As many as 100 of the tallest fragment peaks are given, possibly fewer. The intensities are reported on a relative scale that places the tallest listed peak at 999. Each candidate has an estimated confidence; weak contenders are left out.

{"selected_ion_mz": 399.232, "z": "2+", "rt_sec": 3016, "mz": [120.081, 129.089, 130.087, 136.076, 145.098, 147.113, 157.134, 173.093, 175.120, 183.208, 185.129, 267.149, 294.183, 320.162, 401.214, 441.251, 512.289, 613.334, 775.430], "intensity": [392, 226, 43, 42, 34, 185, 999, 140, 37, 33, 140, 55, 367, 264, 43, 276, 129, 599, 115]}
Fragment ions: [(120.081, "imm(F)"), (130.087, "y1-17"), (145.098, "TA-28 internal"), (147.113, "y1"), (157.134, "a2"), (173.093, "TA internal"), (185.129, "b2"), (294.183, "y2"), (320.162, "TAF internal"), (441.251, "y3"), (512.289, "y4"), (613.334, "y5")]
Potential peptides:
- AITAFFK, probability 99%
Modifications: none; Bond coverage: 5 of 6; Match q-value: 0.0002; Organism: Brucella abortus; Residues the ladder does not order: A1-I2

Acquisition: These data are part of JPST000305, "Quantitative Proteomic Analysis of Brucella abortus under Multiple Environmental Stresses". The sample was taken from Brucella abortus. Sample conditions: strain: 104-M; material: cells. Cleaved with trypsin. Data were collected on Q Exactive.